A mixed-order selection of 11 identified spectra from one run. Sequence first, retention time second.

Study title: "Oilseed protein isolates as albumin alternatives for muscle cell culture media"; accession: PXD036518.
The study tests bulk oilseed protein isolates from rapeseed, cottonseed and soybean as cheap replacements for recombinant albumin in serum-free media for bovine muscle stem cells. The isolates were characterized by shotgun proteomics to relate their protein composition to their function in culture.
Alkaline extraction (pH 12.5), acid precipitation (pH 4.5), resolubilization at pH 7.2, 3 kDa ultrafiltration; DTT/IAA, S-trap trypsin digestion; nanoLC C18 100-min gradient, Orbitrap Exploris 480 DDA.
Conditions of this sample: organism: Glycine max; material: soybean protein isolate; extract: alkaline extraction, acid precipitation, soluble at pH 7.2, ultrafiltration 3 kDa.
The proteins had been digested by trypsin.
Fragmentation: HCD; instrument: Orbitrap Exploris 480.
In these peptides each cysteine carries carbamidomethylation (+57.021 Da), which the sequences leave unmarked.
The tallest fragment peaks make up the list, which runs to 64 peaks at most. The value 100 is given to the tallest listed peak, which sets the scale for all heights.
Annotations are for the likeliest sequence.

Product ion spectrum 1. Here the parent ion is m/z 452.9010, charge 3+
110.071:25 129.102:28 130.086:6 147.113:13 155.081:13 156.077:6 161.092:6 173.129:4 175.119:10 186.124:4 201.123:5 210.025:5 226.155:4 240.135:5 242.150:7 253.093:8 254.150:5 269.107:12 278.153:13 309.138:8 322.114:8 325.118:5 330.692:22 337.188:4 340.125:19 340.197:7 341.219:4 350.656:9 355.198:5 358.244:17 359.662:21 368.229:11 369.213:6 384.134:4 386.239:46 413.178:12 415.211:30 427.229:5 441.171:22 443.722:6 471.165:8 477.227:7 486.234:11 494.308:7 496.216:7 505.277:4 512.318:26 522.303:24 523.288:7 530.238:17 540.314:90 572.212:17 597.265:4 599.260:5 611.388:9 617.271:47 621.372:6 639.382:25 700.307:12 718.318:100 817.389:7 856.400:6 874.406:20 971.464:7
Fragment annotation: y1 +K = 147.11; y2 +M = 278.15; y3 +H = 415.21; y4 +D = 530.24; y5 +S = 617.27; y5²⁺ = 309.14; y6 +T = 718.32; y6²⁺ = 359.66; y7 +V = 817.39; y8 +G = 874.41; y9 +P = 971.46; y9²⁺ = 486.23; b2 +KG = 186.12; b4 +SI = 386.24; b5²⁺ +P = 242.15; b6 +G = 540.31; b7 +V = 639.38; y1-H2O = 129.10; y1-NH3 = 130.09; y5-H2O = 599.26; y6-H2O = 700.31; y6-H2O²⁺ = 350.66; y8-H2O = 856.40; y9-H2O²⁺ = 477.23; b4-H2O = 368.23; b4-NH3 = 369.21; b6-H2O = 522.30; b6-NH3 = 523.29; b7-H2O = 621.37; a4 = 358.24; a6 = 512.32; a7 = 611.39; int(PG) = 155.08; int(SI-CO) = 173.13; int(SI) = 201.12; int(DH) = 253.09; int(PGV) = 254.15; int(HM) = 269.11; int(SDH-H2O) = 322.11; int(SDH) = 340.13; int(GSIP) = 355.20; int(DHM) = 384.13; int(TSDH) = 441.17; int(SDHM) = 471.17; immonium H = 110.07
Best candidate: KGSIPGVTSDHMK (99%)
RT (min): 31.2

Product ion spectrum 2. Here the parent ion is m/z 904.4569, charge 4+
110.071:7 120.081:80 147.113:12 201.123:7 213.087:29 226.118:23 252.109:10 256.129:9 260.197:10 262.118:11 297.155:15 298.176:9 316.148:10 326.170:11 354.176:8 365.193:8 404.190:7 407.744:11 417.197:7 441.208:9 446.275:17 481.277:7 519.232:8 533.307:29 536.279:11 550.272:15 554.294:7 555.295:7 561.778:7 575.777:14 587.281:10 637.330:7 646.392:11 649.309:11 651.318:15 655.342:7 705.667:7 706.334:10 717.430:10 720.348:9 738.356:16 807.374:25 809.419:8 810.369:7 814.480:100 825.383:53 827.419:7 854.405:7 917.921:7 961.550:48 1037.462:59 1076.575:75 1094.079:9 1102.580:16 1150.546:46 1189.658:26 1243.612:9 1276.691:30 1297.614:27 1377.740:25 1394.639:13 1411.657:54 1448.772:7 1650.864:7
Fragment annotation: y1 +K = 147.11; y2 +L = 260.20; y3 +W = 446.28; y4 +S = 533.31; y5 +L = 646.39; y6 +A = 717.43; y7 +P = 814.48; y7²⁺ = 407.74; y8 +F = 961.55; y8²⁺ = 481.28; y9 +D = 1076.58; y10 +L = 1189.66; y11 +S = 1276.69; y12 +T = 1377.74; y13 +A = 1448.77; y15 +TT = 1650.86; y21²⁺ = 1102.58; b2 +HN = 252.11; b3 +I = 365.19; b5 +GQ = 550.27; b6 +T = 651.32; b7 +S = 738.36; b8 +S = 825.38; b10 +PD = 1037.46; b10²⁺ = 519.23; b11 +I = 1150.55; b11²⁺ = 575.78; b12 +F = 1297.61; b12²⁺ = 649.31; b13 +N = 1411.66; b13²⁺ = 706.33; b16²⁺ +PQA = 854.41; b8-H2O = 807.37; b8-H2O²⁺ = 404.19; b13-NH3 = 1394.64; b15-NH3²⁺ = 810.37; b18-NH3²⁺ = 917.92; int(SI) = 201.12; int(PD) = 213.09; int(PQ) = 226.12; int(FN) = 262.12; int(PQA) = 297.16; int(SLD) = 316.15; int(PDI) = 326.17; int(PQAG) = 354.18; int(TSLD) = 417.20; int(PQAGS) = 441.21; int(PQAGSI) = 554.29; int(PALSW) = 555.30; int(PDIFN) = 587.28; immonium H = 110.07; immonium F = 120.08
Best candidate: HNIGQTSSPDIFNPQAGSITTATSLDFPALSWLK (99%)
RT (min): 66.6

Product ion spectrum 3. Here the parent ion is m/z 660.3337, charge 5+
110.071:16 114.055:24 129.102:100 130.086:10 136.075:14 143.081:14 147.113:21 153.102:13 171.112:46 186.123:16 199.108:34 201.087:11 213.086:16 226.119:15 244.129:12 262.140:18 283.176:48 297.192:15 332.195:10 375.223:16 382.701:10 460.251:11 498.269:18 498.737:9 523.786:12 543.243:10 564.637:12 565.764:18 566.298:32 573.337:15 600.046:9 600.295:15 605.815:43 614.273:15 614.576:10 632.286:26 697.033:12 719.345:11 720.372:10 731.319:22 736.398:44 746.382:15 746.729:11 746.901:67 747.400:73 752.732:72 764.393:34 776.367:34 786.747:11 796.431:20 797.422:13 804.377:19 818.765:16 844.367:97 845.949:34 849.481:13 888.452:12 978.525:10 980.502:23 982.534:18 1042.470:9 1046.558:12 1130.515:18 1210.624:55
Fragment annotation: y1 +K = 147.11; y2 +D = 262.14; y3 +I = 375.22; y7 = 796.43; y9 +SV = 982.53; y11 +PM = 1210.62; y11²⁺ = 605.82; y14²⁺ +PGK = 746.90; y14³⁺ = 498.27; y15²⁺ +T = 797.42; y16²⁺ +P = 845.95; y19²⁺ +GPD = 980.50; y22³⁺ +PAK = 752.73; y24³⁺ +PT = 818.77; b1 +[Acetyl]-A = 114.06; b2 +S = 201.09; b6 = 632.29; b8 +PD = 844.37; b10 +PT = 1042.47; b16²⁺ = 804.38; y1-H2O = 129.10; y1-NH3 = 130.09; y2-H2O = 244.13; b6-H2O = 614.27; int(PT-CO) = 171.11; int(KG) = 186.12; int(PT) = 199.11; int(PD) = 213.09; int(KGP) = 283.18; int(PAK) = 297.19; immonium H = 110.07; y14²⁺ iso1 = 747.40
Best candidate: [Acetyl]-ASTDKSPDPTPAKGPDPTPGKPMSVGQHVIDK (99%)
Apparently also in the isolation window: RPSYTNGPQEIYIQQGK/3 at m/z 660.34, with y3 = 332.20; y4 = 460.25; y5 = 573.34; b6 = 719.35; y6 = 736.40; b7 = 776.37; y7 = 849.48; y8 = 978.53; b10 = 1130.52
RT (min): 37.3

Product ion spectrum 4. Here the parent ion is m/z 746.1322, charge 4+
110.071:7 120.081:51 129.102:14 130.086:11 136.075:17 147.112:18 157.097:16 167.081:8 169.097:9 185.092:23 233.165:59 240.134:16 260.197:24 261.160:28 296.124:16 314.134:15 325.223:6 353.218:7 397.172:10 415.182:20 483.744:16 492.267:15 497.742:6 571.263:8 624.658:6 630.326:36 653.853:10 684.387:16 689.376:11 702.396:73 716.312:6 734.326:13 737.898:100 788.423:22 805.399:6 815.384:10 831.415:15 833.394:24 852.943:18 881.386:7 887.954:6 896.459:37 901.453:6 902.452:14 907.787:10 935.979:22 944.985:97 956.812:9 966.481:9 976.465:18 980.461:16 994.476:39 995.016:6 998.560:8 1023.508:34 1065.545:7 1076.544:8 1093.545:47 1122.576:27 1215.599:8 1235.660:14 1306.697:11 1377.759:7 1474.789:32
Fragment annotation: y1 +K = 147.11; y2 +L = 260.20; y7 = 966.48; y7²⁺ = 483.74; y8 +G = 1023.51; y9 +V = 1122.58; y10 +L = 1235.66; y11 +A = 1306.70; y11²⁺ = 653.85; y12²⁺ +A = 689.38; y13 +P = 1474.79; y13²⁺ = 737.90; y13³⁺ = 492.27; y14²⁺ +T = 788.42; y15²⁺ +E = 852.94; y16²⁺ +S = 896.46; y17²⁺ +P = 944.99; y17³⁺ = 630.33; y24³⁺ = 907.79; y25³⁺ +F = 956.81; b2 +IF = 261.16; b7 = 831.42; b8 +Y = 994.48; b8²⁺ = 497.74; b9 +V = 1093.55; y1-H2O = 129.10; y1-NH3 = 130.09; y17-H2O²⁺ = 935.98; b8-H2O = 976.47; a2 = 233.17; a9 = 1065.55; int(VG) = 157.10; int(PS-H2O) = 167.08; int(PA) = 169.10; int(PS) = 185.09; int(PAA) = 240.13; int(PSE-H2O) = 296.12; int(PSE) = 314.13; int(PAAL) = 353.22; int(PSET) = 415.18; immonium H = 110.07; immonium F = 120.08; immonium Y = 136.08
Best candidate: IFFANHTYVPSETPAALVGYREEELK (99%)
RT (min): 51.9

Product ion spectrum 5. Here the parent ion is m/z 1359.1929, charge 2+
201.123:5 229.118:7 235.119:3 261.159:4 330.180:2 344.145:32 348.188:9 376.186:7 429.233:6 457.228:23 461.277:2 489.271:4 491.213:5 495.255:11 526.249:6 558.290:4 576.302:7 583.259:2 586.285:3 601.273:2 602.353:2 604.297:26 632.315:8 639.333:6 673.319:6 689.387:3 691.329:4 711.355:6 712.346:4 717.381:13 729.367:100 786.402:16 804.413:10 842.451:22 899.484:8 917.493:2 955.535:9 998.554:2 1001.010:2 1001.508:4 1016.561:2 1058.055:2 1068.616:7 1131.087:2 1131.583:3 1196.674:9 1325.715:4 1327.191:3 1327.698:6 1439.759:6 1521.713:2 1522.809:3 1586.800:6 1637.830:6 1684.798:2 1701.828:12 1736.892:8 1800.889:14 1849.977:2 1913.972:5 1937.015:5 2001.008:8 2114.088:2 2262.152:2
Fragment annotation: y3 +NSK = 348.19; y4 +F = 495.26; y5 +H = 632.32; y6 +P = 729.37; y7 +L = 842.45; y8 +L = 955.54; y9 +L = 1068.62; y11 +GA = 1196.67; y12 +E = 1325.72; y13 +N = 1439.76; y14 +M[Oxidation] = 1586.80; y15 +D = 1701.83; y16 +V = 1800.89; y17 +I = 1913.97; y18 +S = 2001.01; y18²⁺ = 1001.01; y19 +L = 2114.09; y20²⁺ +F = 1131.09; b2 +DL = 229.12; b3 +D = 344.15; b4 +I = 457.23; b5 +F = 604.30; b6 +L = 717.38; b7 +S = 804.41; b8 +I = 917.49; b9 +V = 1016.56; b10 +D = 1131.58; b13 +M[Oxidation]NE = 1521.71; y3-H2O = 330.18; y6-H2O = 711.36; y6-NH3 = 712.35; y15-CH4SO = 1637.83; y15-NH3 = 1684.80; y16-CH4SO = 1736.89; y17-CH4SO = 1849.98; y18-CH4SO = 1937.02; b5-H2O = 586.29; b7-H2O = 786.40; b8-H2O = 899.48; b9-H2O = 998.55; a2 = 201.12; a4 = 429.23; a5 = 576.30; a6 = 689.39; prec-CH4SO²⁺ = 1327.19; int(PH) = 235.12; int(IF) = 261.16; int(DIF) = 376.19; int(IFLS) = 461.28; int(LDIF) = 489.27; int(PHFNS) = 583.26; y18²⁺ iso1 = 1001.51; prec-CH4SO²⁺ iso1 = 1327.70
Best candidate: DLDIFLSIVDM[Oxidation]NEGALLLPHFNSK (99%)
RT (min): 70.5

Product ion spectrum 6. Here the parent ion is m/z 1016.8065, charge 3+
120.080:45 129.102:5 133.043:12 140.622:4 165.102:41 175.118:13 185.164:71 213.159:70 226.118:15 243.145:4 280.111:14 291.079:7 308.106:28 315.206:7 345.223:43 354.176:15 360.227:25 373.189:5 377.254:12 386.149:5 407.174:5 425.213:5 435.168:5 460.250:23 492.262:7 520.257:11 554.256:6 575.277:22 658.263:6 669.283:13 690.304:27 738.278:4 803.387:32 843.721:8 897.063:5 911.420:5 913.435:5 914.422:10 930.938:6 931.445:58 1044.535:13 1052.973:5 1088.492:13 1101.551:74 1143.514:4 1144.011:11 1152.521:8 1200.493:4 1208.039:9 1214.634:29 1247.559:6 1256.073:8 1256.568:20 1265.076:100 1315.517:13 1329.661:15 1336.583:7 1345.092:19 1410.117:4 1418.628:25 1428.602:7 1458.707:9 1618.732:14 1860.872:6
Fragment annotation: y1 +R = 175.12; y3 +GI = 345.22; y4 +D = 460.25; y5 +D = 575.28; y6 +D = 690.30; y7 +I = 803.39; y8 +Q = 931.45; y9 +I = 1044.54; y10 +G = 1101.55; y11 +I = 1214.63; y12 +D = 1329.66; y13 +E = 1458.71; y14 +C = 1618.73; y16 +NK = 1860.87; y16²⁺ = 930.94; y18²⁺ +ED = 1052.97; y19²⁺ +A = 1088.49; y20²⁺ +Q = 1152.52; y22²⁺ +PQ = 1265.08; y23²⁺ +C = 1345.09; y23³⁺ = 897.06; y24²⁺ +F = 1418.63; b2 +LV = 213.16; b3 +F = 360.23; b4 +C = 520.26; y8-H2O = 913.44; y8-NH3 = 914.42; y20-H2O²⁺ = 1143.51; y20-NH3²⁺ = 1144.01; y21-NH3²⁺ = 1208.04; y22-H2O²⁺ = 1256.07; y22-NH3²⁺ = 1256.57; y23-NH3²⁺ = 1336.58; y24-NH3²⁺ = 1410.12; a2 = 185.16; a4 = 492.26; int(PQ) = 226.12; int(NK) = 243.15; int(FC-CO) = 280.11; int(FC) = 308.11; int(PQQ) = 354.18; int(CPQ) = 386.15; int(VFC) = 407.17; int(PQQA) = 425.21; int(PQQAE) = 554.26; int(PQQAED) = 669.28; immonium F = 120.08; immonium C(cam) = 133.04
Best candidate: LVFCPQQAEDNKCEDIGIQIDDDGIR (99%)
RT (min): 53.5

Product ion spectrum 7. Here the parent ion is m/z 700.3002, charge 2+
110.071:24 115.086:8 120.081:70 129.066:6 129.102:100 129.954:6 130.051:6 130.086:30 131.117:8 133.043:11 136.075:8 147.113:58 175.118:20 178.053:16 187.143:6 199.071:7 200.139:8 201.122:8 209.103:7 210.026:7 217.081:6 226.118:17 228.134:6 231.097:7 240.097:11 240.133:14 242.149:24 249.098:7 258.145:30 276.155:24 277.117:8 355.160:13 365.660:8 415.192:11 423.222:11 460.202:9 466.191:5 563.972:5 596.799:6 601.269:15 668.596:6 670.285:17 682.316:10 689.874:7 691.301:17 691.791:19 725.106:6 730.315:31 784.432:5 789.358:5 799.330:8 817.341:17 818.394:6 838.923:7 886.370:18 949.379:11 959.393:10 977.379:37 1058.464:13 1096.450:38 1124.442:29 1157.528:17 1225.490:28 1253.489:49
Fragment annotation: y1 +K = 147.11; y2 +E = 276.16; y3 +F = 423.22; y5 +SC = 670.29; y6 +E = 799.33; b3 +REE = 415.19; b4 +W = 601.27; b5 +E = 730.32; b5²⁺ = 365.66; b6 +S = 817.34; b7 +C = 977.38; b8 +F = 1124.44; b9 +E = 1253.49; y1-H2O = 129.10; y1-NH3 = 130.09; y2-H2O = 258.15; y8-H2O = 1096.45; y9-H2O = 1225.49; a7 = 949.38; prec-H2O²⁺ = 691.30; prec-NH3²⁺ = 691.79; int(ES-H2O) = 199.07; int(ES) = 217.08; int(FE) = 277.12; immonium F = 120.08; immonium C(cam) = 133.04
Best candidate: REEWESCFEK (99%)
RT (min): 37.7

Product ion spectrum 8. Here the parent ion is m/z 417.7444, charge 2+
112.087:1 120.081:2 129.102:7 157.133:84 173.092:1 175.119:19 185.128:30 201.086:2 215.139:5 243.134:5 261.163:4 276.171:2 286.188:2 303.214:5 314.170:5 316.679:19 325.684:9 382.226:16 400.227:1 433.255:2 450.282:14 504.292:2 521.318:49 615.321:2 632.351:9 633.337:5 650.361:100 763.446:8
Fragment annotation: y1 +R = 175.12; y2 +K = 303.21; y3 +F = 450.28; y4 +A = 521.32; y4²⁺ = 261.16; y5 +E = 650.36; y5²⁺ = 325.68; y6 +L = 763.45; y6²⁺ = 382.23; b2 +AL = 185.13; b3 +E = 314.17; y2-NH3 = 286.19; y3-NH3 = 433.26; y4-NH3 = 504.29; y5-H2O = 632.35; y5-NH3 = 633.34; y5-H2O²⁺ = 316.68; a2 = 157.13; int(EA-CO) = 173.09; int(EA) = 201.09; int(LE-CO) = 215.14; int(LE) = 243.13; int(FK) = 276.17; immonium R-NH3 = 112.09; immonium F = 120.08
Best candidate: ALEAFKR (99%)
RT (min): 31.7

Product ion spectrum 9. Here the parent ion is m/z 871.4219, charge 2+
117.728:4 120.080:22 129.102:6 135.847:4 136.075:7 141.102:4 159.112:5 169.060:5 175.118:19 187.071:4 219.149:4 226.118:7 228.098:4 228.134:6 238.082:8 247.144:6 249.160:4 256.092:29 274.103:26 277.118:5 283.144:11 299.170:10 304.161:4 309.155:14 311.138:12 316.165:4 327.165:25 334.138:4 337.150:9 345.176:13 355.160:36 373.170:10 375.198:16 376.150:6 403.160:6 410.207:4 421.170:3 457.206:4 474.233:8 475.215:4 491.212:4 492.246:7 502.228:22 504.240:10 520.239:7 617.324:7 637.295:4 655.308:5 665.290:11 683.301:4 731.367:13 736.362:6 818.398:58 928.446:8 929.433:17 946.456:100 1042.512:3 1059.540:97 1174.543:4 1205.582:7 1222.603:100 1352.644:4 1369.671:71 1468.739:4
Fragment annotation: y1 +R = 175.12; y2 +E = 304.16; y3 +A = 375.20; y4 +E = 504.24; y5 +L = 617.32; y6 +N = 731.37; y7 +S = 818.40; y8 +Q = 946.46; y9 +I = 1059.54; y10 +Y = 1222.60; y11 +F = 1369.67; y12 +V = 1468.74; b2 +EG = 187.07; b3 +S = 274.10; b4 +V = 373.17; b5 +F = 520.24; b6 +Y = 683.30; y8-H2O = 928.45; y8-NH3 = 929.43; y9-NH3 = 1042.51; y10-NH3 = 1205.58; y11-NH3 = 1352.64; b2-H2O = 169.06; b3-H2O = 256.09; b4-H2O = 355.16; b5-H2O = 502.23; b6-H2O = 665.29; a4 = 345.18; a5 = 492.25; a6 = 655.31; int(VF-CO) = 219.15; int(NL) = 228.13; int(VF) = 247.14; int(FY-CO) = 283.14; int(FY) = 311.14; int(VFY) = 410.21; immonium F = 120.08; immonium Y = 136.08
Best candidate: EGSVFYIQSNLEAER (99%)
RT (min): 51.6

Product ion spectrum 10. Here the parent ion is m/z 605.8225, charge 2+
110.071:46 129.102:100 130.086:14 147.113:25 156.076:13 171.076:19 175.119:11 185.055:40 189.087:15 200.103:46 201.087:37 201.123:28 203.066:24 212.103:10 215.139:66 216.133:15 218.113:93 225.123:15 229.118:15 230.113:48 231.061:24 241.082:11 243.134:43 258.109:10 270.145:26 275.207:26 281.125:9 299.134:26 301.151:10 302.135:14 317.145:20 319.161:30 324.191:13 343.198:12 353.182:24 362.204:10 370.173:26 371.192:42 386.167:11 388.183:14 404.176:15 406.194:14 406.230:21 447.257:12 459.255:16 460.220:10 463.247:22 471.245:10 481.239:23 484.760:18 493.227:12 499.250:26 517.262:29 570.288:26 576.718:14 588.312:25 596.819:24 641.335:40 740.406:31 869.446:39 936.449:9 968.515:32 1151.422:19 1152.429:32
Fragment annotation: y1 +K = 147.11; y2 +K = 275.21; y4 +GD = 447.26; y6 +GH = 641.34; y7 +V = 740.41; y8 +E = 869.45; y9 +V = 968.52; y9²⁺ = 484.76; b2 +EL = 243.13; b4 +VE = 471.25; b9 = 936.45; y1-H2O = 129.10; y1-NH3 = 130.09; b2-H2O = 225.12; b3-H2O = 324.19; a2 = 215.14; prec-H2O²⁺ = 596.82; int(GDK) = 301.15; immonium H = 110.07
Best candidate: ELVEVGHGDKK (99%)
RT (min): 30.2

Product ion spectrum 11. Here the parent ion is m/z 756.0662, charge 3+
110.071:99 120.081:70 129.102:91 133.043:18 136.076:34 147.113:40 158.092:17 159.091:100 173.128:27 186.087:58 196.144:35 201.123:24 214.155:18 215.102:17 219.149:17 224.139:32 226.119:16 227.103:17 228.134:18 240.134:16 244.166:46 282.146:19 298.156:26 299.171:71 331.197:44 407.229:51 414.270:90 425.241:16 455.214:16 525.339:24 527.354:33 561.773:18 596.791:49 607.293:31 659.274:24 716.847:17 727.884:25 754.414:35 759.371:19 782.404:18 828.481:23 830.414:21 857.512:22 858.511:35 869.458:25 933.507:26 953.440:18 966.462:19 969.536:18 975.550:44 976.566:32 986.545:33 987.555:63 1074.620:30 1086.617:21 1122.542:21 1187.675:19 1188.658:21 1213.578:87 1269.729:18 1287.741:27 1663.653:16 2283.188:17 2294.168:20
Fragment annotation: y1 +K = 147.11; y4 +PGL = 414.27; y5 +L = 527.35; y8 +SVD = 828.48; y9 +F = 975.55; y10 +V = 1074.62; y14²⁺ = 754.41; y16²⁺ +ET = 869.46; y17²⁺ +K = 933.51; b2 +VD = 215.10; b6 = 759.37; b10²⁺ = 596.79; y1-H2O = 129.10; b8-H2O = 966.46; int(VDLP) = 425.24; immonium H = 110.07; immonium F = 120.08; immonium W = 159.09
Best candidate: VDWKETPQAHVFSVDLPGLK (99%)
RT (min): 53.0